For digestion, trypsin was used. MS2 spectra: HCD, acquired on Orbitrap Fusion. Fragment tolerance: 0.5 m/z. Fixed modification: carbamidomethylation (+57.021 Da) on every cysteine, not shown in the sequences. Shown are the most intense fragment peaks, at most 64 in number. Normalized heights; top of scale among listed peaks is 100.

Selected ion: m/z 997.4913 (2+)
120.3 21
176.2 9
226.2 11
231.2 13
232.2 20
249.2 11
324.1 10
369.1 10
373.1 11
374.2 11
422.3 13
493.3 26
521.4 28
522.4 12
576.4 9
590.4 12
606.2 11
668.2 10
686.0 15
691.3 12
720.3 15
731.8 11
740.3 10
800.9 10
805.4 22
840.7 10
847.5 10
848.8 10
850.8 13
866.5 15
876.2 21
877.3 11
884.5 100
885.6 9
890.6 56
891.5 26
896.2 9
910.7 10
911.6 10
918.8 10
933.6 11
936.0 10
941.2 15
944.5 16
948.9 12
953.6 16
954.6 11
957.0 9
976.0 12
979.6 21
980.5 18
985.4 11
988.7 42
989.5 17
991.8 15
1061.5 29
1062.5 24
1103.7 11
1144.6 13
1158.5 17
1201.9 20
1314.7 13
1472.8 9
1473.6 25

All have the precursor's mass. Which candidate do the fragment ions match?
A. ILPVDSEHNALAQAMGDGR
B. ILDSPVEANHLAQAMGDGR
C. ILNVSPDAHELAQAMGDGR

Option A: ILPVDSEHNALAQAMGDGR.

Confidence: 99%
Labelled peaks: 232.2 (y2); 606.2 (y6); 805.4 (y8); 1103.7 (y11); 884.5 (y17(2+)); 941.2 (y18(2+)); 324.1 (b3); 910.7 (b18(2+)); 988.7 (p-H2O(2+))